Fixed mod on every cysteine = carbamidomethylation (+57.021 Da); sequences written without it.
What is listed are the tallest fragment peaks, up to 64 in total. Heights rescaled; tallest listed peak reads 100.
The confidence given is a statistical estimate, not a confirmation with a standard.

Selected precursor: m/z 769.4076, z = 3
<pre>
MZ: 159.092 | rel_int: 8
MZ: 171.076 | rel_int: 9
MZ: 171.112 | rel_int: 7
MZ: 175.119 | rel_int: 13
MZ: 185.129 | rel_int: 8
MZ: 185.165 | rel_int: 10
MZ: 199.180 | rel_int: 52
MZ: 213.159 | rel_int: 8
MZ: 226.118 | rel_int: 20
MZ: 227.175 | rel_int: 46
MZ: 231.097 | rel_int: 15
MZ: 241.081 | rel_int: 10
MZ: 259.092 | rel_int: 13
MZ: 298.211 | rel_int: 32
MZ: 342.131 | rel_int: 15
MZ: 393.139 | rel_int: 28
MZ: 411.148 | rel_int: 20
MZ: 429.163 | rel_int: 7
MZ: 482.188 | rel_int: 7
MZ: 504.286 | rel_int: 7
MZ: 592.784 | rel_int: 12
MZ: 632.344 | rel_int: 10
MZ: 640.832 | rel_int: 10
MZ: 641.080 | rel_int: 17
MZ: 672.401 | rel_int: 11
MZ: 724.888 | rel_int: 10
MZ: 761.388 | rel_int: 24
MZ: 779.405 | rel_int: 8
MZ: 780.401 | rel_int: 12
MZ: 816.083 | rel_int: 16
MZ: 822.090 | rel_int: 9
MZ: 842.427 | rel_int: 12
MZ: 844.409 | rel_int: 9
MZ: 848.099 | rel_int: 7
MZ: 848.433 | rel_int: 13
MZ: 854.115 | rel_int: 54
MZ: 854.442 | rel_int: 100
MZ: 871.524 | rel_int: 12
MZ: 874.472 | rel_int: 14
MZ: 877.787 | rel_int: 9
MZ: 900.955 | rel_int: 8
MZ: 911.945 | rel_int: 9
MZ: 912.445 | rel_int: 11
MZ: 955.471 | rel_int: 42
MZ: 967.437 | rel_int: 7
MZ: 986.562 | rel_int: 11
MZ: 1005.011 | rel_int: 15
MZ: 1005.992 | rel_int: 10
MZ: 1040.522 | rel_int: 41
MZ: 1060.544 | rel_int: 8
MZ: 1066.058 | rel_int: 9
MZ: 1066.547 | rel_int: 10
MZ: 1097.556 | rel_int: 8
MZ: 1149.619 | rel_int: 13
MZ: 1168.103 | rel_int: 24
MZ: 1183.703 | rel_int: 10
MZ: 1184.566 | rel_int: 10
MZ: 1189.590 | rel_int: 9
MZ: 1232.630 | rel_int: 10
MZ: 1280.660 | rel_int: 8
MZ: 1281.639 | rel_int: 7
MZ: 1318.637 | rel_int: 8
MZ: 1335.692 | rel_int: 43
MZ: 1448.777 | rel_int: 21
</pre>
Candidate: ILAVSDMQIGEYDKAAALLER
Confidence in the match: 0.99
Chemical formula: C101H168N26O33S
Explained intensity: 50%
Backbone bonds with an ion: 12 of 20
Peaks accounted for:
<pre>
MZ: 159.092 | rel_int: 8 | annotation: ?
MZ: 171.076 | rel_int: 9 | annotation: ?
MZ: 171.112 | rel_int: 7 | annotation: int AV
MZ: 175.119 | rel_int: 13 | annotation: y1
MZ: 185.129 | rel_int: 8 | annotation: int LA
MZ: 185.165 | rel_int: 10 | annotation: ?
MZ: 199.180 | rel_int: 52 | annotation: a2
MZ: 213.159 | rel_int: 8 | annotation: ?
MZ: 226.118 | rel_int: 20 | annotation: ?
MZ: 227.175 | rel_int: 46 | annotation: b2
MZ: 231.097 | rel_int: 15 | annotation: ?
MZ: 241.081 | rel_int: 10 | annotation: ?
MZ: 259.092 | rel_int: 13 | annotation: ?
MZ: 298.211 | rel_int: 32 | annotation: b3
MZ: 342.131 | rel_int: 15 | annotation: ?
MZ: 393.139 | rel_int: 28 | annotation: ?
MZ: 411.148 | rel_int: 20 | annotation: ?
MZ: 429.163 | rel_int: 7 | annotation: ?
MZ: 482.188 | rel_int: 7 | annotation: ?
MZ: 504.286 | rel_int: 7 | annotation: ?
MZ: 592.784 | rel_int: 12 | annotation: ?
MZ: 632.344 | rel_int: 10 | annotation: ?
MZ: 640.832 | rel_int: 10 | annotation: ?
MZ: 641.080 | rel_int: 17 | annotation: ?
MZ: 672.401 | rel_int: 11 | annotation: y6
MZ: 724.888 | rel_int: 10 | annotation: y13++
MZ: 761.388 | rel_int: 24 | annotation: ?
MZ: 779.405 | rel_int: 8 | annotation: ?
MZ: 780.401 | rel_int: 12 | annotation: y14-NH3++
MZ: 816.083 | rel_int: 16 | annotation: ?
MZ: 822.090 | rel_int: 9 | annotation: ?
MZ: 842.427 | rel_int: 12 | annotation: ?
MZ: 844.409 | rel_int: 9 | annotation: b16-H2O++
MZ: 848.099 | rel_int: 7 | annotation: ?
MZ: 848.433 | rel_int: 13 | annotation: ?
MZ: 854.115 | rel_int: 54 | annotation: ?
MZ: 854.442 | rel_int: 100 | annotation: y15++
MZ: 871.524 | rel_int: 12 | annotation: y8
MZ: 874.472 | rel_int: 14 | annotation: ?
MZ: 877.787 | rel_int: 9 | annotation: ?
MZ: 900.955 | rel_int: 8 | annotation: ?
MZ: 911.945 | rel_int: 9 | annotation: y16++
MZ: 912.445 | rel_int: 11 | annotation: y16++ isotope
MZ: 955.471 | rel_int: 42 | annotation: y17++
MZ: 967.437 | rel_int: 7 | annotation: ?
MZ: 986.562 | rel_int: 11 | annotation: y9
MZ: 1005.011 | rel_int: 15 | annotation: y18++
MZ: 1005.992 | rel_int: 10 | annotation: ?
MZ: 1040.522 | rel_int: 41 | annotation: y19++
MZ: 1060.544 | rel_int: 8 | annotation: ?
MZ: 1066.058 | rel_int: 9 | annotation: ?
MZ: 1066.547 | rel_int: 10 | annotation: b20++
MZ: 1097.556 | rel_int: 8 | annotation: ?
MZ: 1149.619 | rel_int: 13 | annotation: y10
MZ: 1168.103 | rel_int: 24 | annotation: ?
MZ: 1183.703 | rel_int: 10 | annotation: ?
MZ: 1184.566 | rel_int: 10 | annotation: ?
MZ: 1189.590 | rel_int: 9 | annotation: ?
MZ: 1232.630 | rel_int: 10 | annotation: ?
MZ: 1280.660 | rel_int: 8 | annotation: ?
MZ: 1281.639 | rel_int: 7 | annotation: ?
MZ: 1318.637 | rel_int: 8 | annotation: ?
MZ: 1335.692 | rel_int: 43 | annotation: y12
MZ: 1448.777 | rel_int: 21 | annotation: y13
</pre>

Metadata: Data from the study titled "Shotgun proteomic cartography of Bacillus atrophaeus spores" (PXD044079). The sample derives from Bacillus atrophaeus ATCC 9372. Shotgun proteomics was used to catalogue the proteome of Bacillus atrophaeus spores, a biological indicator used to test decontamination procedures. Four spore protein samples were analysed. The sample: strain: ATCC 9372; material: spores; extract: SDS-PAGE single band, trypsin digest. Peptides were produced with trypsin as the protease. Instrument = Q Exactive HF.